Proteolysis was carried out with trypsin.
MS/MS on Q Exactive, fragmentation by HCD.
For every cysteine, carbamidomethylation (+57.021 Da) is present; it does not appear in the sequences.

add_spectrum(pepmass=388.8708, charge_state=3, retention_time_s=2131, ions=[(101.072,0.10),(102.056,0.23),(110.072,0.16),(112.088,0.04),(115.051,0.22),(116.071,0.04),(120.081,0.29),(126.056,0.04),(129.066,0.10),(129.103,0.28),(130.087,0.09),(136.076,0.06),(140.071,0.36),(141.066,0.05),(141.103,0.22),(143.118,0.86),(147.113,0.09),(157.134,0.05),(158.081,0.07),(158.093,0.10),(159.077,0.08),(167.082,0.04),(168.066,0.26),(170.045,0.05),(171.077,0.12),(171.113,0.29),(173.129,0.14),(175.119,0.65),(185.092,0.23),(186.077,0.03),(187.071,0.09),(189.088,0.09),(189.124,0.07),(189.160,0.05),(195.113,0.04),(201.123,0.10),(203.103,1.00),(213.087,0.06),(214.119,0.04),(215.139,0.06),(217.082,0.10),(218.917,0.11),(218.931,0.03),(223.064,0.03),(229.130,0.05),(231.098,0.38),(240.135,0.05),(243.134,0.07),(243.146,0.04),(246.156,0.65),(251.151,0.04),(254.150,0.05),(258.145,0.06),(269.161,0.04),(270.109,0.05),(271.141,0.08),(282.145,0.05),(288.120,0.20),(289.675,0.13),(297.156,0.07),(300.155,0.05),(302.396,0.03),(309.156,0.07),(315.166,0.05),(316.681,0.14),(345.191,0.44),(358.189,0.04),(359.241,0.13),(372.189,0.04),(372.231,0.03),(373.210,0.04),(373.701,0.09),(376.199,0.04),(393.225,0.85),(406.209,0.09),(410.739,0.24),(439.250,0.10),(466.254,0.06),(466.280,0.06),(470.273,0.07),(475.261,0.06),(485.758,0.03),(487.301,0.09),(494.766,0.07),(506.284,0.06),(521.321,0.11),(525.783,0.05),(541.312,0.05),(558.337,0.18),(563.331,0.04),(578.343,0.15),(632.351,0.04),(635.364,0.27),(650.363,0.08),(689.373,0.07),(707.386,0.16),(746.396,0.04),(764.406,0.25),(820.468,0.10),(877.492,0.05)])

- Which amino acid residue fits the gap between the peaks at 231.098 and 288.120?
  The two peaks differ by 57.022; this matches glycine (G), residue mass 57.021.

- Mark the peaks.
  [(102.06, "imm. E"), (112.09, "imm. R-NH3"), (120.08, "imm. F"), (158.09, "y1-NH3"), (175.12, "y1"), (203.10, "a2"), (213.09, "b2-H2O"), (229.13, "y2-NH3"), (231.10, "b2"), (246.16, "y2"), (270.11, "b3-H2O"), (282.15, "internal-EGL-H2O"), (288.12, "b3"), (300.16, "internal-EGL"), (373.70, "y5-H2O++"), (376.20, "y3-NH3"), (393.23, "y3"), (439.25, "y6++"), (635.36, "y4"), (746.40, "y5-H2O"), (764.41, "y5"), (877.49, "y6")]

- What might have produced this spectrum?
  TEGLEK[GG]FAR [99%]
Looks chimeric with: GGPPPPPPPPPR (3+, m/z 388.22): b2 115.05, b4 309.16, b5 406.21, y4 466.28, y5 563.33